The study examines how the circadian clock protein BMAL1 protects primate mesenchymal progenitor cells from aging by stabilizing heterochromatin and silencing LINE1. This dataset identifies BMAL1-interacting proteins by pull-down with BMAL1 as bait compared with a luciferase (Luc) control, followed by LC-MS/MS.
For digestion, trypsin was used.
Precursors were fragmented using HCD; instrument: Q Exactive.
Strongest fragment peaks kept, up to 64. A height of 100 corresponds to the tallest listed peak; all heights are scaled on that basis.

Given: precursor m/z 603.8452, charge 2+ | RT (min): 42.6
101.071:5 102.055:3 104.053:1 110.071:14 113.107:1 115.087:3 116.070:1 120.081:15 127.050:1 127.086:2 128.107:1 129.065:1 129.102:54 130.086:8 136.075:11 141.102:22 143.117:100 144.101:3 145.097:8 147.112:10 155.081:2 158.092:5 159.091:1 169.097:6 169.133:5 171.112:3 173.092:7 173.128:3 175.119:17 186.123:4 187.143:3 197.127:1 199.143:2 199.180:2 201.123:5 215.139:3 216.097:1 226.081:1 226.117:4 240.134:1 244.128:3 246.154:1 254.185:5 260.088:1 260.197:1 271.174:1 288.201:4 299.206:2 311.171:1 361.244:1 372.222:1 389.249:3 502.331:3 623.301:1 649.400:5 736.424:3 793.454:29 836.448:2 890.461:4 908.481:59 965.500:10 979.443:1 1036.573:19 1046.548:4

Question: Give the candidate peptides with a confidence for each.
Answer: (+57.02)-IKDGSFITLR (fairly confident)

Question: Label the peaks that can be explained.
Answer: 143.117 [a1], 908.481 [y8], 793.454 [y7], 1036.573 [y9], 175.119 [y1], 120.081 [F immonium], 158.092 [y1-NH3], 649.400 [y5], 288.201 [y2], 890.461 [y8-H2O], 389.249 [y3], 215.139 [int IT], 244.128 [int KD], 502.331 [y4], 171.112 [b1], 187.143 [int IT-CO], 299.206 [b2], 372.222 [y3-NH3], 197.127 [int IT-H2O], 260.088 [int DGS], 271.174 [y2-NH3]

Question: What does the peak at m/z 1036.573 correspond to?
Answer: You are looking at y9 at m/z 1036.573, which corresponds to the last 9 residues (KDGSFITLR), charge 1+.